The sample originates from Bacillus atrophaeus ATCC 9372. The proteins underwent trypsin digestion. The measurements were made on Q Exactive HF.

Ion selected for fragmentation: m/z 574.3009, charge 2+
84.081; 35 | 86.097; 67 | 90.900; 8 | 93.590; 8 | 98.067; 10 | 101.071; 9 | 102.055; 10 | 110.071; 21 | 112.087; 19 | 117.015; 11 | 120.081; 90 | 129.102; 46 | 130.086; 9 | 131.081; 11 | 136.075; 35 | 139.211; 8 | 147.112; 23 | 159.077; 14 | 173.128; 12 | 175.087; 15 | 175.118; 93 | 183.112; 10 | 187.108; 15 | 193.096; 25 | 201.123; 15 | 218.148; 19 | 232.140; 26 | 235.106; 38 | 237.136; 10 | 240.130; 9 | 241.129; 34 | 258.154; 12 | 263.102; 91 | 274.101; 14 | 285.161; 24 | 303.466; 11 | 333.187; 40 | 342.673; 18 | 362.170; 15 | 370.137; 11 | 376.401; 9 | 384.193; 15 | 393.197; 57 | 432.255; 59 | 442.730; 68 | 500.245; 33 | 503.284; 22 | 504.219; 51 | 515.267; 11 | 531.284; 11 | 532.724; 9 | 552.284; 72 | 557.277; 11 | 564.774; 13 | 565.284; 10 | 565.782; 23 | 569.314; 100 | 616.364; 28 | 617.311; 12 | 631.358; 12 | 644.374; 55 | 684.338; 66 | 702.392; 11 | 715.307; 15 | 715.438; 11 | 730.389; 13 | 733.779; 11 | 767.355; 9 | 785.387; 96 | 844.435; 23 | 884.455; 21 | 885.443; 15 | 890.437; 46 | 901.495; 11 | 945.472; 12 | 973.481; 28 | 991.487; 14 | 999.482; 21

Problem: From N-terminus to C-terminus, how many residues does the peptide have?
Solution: Length: 9 residues.

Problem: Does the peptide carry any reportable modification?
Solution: Nope.

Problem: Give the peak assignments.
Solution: 175.118 is y1 +R | 531.284 is y4 +LNE | 644.374 is y5 +L | 890.437 is y7 +MD | 258.154 is b2 +TR | 504.219 is b4 +MD | 617.311 is b5 +L | 730.389 is b6 +L | 844.435 is b7 +N | 973.481 is b8 +E | 515.267 is y8-NH3(2+) | 241.129 is b2-NH3 | 702.392 is a6 | 565.284 is p-H2O(2+) | 565.782 is p-NH3(2+) | 86.097 is immonium L/I | 102.055 is immonium E | 112.087 is immonium R-NH3

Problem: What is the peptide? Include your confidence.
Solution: TRMDLLNER
Certainty: 0.99
Apparently also in the isolation window: FDVTDHVTGR (2+), giving 232.140 is y2 | 263.102 is b2 | 333.187 is y3 | 362.170 is b3 | 432.255 is y4 | 569.314 is y5 | 684.338 is y6 | 715.307 is b6 | 785.387 is y7 | 884.455 is y8 | 999.482 is y9